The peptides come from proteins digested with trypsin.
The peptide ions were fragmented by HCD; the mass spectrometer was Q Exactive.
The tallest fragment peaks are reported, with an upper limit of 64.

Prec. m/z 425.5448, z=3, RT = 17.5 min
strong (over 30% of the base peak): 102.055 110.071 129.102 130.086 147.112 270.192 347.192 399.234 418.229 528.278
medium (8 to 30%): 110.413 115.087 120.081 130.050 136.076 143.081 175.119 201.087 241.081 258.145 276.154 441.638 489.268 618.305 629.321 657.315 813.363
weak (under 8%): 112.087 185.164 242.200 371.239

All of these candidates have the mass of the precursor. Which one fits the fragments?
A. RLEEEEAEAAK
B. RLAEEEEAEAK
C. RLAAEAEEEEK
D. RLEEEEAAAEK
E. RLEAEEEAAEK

Pick D, RLEEEEAAAEK.

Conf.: confident, 99%
Peak assignments: 102.055 [imm E], 112.087 [imm R-NH3], 115.087 [int AA-CO], 129.102 [y1-H2O], 130.086 [y1-NH3], 143.081 [int AA], 147.112 [y1], 201.087 [int EA], 242.200 [a2], 258.145 [y2-H2O], 270.192 [b2], 276.154 [y2], 347.192 [y3], 371.239 [a3], 399.234 [b3], 418.229 [y4], 489.268 [y5], 528.278 [b4], 618.305 [y6], 629.321 [a5], 657.315 [b5]